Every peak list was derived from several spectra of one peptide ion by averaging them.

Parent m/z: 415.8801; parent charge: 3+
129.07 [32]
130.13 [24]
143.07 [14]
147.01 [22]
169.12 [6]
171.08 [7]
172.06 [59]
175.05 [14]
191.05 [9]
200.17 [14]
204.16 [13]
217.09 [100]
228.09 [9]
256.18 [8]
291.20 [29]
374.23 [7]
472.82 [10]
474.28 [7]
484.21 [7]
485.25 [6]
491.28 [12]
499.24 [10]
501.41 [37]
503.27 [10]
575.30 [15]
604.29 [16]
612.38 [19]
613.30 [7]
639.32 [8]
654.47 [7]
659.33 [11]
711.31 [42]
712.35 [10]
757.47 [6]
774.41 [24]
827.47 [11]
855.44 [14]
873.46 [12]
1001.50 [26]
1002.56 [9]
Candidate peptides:
1. MIGGIDRPDSGK (very strong, 99%)
Share of listed intensity explained: 46%
Bonds covered: 8 of 11
Peak identities:
- 129.07: y1-H2O+
- 147.01: y1+
- 204.16: y2+
- 217.09: a2+
- 291.20: y3+
- 472.82: y9++
- 501.41: y10++
- 503.27: y5+
- 659.33: y6+
- 774.41: y7+
- 1001.50: y10+
- 1002.56: y10+ isotope

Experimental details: Material from Escherichia coli was analysed. Precursor fragmentation: HCD. Fragment tolerance: 0.5 m/z.